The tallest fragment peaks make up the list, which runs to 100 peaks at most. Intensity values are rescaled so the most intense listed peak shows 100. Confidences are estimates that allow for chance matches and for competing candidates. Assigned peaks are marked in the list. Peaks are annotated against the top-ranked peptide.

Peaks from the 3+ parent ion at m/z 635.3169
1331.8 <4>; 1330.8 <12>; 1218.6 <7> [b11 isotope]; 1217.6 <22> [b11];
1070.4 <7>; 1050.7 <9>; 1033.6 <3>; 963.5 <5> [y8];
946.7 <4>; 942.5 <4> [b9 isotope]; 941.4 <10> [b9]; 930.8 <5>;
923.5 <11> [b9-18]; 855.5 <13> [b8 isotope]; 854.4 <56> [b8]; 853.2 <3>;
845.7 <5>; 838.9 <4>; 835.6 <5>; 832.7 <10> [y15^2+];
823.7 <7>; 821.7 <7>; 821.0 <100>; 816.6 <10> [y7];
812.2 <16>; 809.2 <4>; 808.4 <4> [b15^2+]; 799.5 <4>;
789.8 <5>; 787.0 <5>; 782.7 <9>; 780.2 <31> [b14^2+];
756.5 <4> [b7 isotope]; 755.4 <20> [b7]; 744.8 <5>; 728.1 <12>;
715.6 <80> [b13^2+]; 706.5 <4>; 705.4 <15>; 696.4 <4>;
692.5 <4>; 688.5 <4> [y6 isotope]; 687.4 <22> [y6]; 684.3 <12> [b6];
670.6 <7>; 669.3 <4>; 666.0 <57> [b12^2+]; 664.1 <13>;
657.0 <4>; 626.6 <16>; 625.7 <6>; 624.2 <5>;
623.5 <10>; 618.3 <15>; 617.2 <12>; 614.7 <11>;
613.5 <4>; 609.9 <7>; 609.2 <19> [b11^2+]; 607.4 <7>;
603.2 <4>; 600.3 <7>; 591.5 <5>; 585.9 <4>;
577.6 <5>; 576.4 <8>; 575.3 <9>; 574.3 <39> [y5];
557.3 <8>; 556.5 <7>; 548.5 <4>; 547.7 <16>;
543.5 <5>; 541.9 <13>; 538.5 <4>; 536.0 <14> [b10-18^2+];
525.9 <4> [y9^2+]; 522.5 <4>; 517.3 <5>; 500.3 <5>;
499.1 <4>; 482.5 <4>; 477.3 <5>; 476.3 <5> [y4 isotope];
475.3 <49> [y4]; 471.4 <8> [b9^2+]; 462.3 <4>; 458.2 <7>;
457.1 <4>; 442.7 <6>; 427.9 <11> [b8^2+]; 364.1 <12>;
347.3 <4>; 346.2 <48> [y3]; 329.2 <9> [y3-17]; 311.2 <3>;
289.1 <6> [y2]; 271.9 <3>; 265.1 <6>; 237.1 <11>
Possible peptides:
- [+26.0157]-TLEEGQAVSFEIVEGNR, probability 85%
Precursor mass error: -1.8 ppm | Explained intensity: 51% | Taxon: Bacillus subtilis | Neutral mass: 1902.929 Da | Residues the ladder does not order: T1-L2, E3-Q6, N16-R17

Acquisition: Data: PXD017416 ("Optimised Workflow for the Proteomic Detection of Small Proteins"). Organism(s): Bacillus subtilis subsp. subtilis str. 168. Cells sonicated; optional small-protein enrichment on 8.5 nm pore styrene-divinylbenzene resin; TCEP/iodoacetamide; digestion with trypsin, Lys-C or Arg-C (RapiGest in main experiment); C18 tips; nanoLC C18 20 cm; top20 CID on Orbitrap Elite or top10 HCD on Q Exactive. Digest: trypsin. Frag. method: CID. Expect fragment mass errors of up to 0.5 m/z.